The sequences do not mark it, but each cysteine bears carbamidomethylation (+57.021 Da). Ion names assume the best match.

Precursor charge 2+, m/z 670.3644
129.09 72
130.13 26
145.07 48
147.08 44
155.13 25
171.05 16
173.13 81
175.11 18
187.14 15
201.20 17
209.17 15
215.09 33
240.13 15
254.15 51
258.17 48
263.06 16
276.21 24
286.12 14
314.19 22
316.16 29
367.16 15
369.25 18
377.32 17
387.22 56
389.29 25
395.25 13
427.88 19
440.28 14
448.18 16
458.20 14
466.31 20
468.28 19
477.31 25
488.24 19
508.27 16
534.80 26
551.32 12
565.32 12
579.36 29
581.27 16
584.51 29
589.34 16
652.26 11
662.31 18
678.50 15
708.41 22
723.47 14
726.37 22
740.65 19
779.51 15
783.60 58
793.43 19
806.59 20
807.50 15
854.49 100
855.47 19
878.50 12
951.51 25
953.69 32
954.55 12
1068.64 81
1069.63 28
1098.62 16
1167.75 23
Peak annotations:
129.09 y1-H2O
145.07 a2
147.08 y1
155.13 b2-H2O
173.13 b2
254.15 b3-H2O
258.17 y2-H2O
276.21 y2
369.25 b4-H2O
387.22 b4
389.29 y3
427.88 y8²⁺
468.28 b5-H2O
477.31 y9²⁺
488.24 y4
534.80 y10²⁺
584.51 y11²⁺
589.34 y5
708.41 y6-H2O
723.47 a8
726.37 y6
783.60 y7
854.49 y8
855.47 y8 iso1
951.51 b10
953.69 y9
954.55 y9 iso1
1068.64 y10
1069.63 y10 iso1
1167.75 y11
Proposed sequence: ATVDVAGHTVIEK - near certain, 99%
Mods: none
Formula: C58H98N16O20
Monoisotopic mass: 1338.7143 Da
Error: -0.1 ppm
Explained intensity: 65%
Cleavages seen: 11 of 12
Protein match: KanY protein (MSMEI_6117, I7FUI2)
Protein positions: 70-82
Species: Mycolicibacterium smegmatis
Residues whose order the peaks leave open: A1-T2

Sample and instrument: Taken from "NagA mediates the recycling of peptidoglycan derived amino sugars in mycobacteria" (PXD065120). Derived from Mycolicibacterium smegmatis. Sample details: material: whole cells; medium: Middlebrook 7H9; time: mid-exponential phase (OD600 0.8); genotype: wild type. enzyme=trypsin. Source instrument: Orbitrap Fusion. Fragment tolerance: 0.5 m/z.